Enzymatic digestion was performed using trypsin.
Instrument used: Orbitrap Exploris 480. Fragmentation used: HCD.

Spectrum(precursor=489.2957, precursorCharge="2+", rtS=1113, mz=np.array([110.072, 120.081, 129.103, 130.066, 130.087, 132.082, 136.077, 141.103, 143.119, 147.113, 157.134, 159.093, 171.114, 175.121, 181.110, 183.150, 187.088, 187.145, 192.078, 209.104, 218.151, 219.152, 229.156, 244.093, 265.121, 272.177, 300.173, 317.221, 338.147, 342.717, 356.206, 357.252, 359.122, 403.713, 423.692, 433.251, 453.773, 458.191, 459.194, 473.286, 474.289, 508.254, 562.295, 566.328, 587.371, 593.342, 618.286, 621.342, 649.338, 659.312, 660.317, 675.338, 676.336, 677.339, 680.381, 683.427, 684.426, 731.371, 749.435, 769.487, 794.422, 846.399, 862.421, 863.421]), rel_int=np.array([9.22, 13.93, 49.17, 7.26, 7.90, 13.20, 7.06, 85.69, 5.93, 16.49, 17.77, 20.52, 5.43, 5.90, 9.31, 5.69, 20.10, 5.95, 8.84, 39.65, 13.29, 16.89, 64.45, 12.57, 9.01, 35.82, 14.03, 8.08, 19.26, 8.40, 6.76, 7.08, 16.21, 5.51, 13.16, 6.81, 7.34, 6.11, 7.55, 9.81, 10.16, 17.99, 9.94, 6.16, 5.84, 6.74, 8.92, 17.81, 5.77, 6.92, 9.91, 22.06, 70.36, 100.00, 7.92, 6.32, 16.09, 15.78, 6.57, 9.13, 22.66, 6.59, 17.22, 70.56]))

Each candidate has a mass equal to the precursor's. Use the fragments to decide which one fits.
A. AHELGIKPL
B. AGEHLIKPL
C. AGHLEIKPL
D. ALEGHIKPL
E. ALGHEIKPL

Chosen: A (AHELGIKPL). b and y ions matched in the spectrum: 9 for A, 6 for B, 6 for C, 6 for D and 6 for E.

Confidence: near certain
Annotation: 229.156 y2+, 357.252 y3+, 769.487 y7+, 453.773 y8++, 209.104 b2+, 338.147 b3+, 508.254 b5+, 621.342 b6+, 749.435 b7+, 181.110 a2+, 593.342 a6+, 110.072 immonium H